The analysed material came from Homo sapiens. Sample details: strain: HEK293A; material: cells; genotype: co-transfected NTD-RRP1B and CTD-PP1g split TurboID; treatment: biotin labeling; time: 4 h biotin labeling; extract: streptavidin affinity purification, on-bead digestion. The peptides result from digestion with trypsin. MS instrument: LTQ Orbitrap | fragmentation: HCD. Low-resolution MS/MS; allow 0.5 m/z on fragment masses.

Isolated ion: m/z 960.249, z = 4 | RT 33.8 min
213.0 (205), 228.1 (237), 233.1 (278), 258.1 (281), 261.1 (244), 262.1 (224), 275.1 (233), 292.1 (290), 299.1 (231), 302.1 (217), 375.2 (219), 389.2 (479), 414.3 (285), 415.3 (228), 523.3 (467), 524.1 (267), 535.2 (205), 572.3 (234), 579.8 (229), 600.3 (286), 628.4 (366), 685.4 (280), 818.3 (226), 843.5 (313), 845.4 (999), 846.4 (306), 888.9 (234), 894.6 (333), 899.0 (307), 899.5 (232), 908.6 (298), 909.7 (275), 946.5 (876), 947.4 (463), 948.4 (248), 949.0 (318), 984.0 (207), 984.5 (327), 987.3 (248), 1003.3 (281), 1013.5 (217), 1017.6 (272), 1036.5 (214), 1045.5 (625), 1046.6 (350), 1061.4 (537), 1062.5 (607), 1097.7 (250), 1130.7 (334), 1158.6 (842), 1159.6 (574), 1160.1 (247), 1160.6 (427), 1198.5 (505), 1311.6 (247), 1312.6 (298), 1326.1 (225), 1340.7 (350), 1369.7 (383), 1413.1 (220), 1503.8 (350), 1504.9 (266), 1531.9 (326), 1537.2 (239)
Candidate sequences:
- LKEREEFLIPIYHQVAVQFADLHDTPGRMQEK, 99%
Mods: none
Chemical formula: C173H269N47O50S
Explained intensity: 50%
Bonds covered: 14 of 31
From protein: Acetyl-CoA carboxylase 1 (ACACA, Q13085)
Residues: 2168-2199
Precursor neutral mass: 3836.967 Da
Residues the ladder does not order: L1-L8, P10-I11, H13-Q14, V17-Q18, F19-D21, P26-R28, M29-K32
Matched peaks: y(2)-H2O 258.1 | b(8)++ 523.3 | y(4) 535.2 | b(9)++ 579.8 | b(10)++ or a(5) 628.4 | b(11)++ 685.4 | b(21)+++ 843.5 | y(7) 845.4 | y(7) iso1 846.4 | b(14)++ 899.0 | y(8) 946.5 | y(8) iso1 947.4 | b(15)++ 949.0 | b(16)++ 984.5 | a(8) 1017.6 | b(8) 1045.5 | b(8) iso1 1046.6 | y(9) 1061.4 | b(18)++ 1097.7 | b(9) 1158.6 | b(9) iso1 1159.6 | y(10) 1198.5 | y(11) 1311.6 | y(23)++ 1340.7 | b(12) 1531.9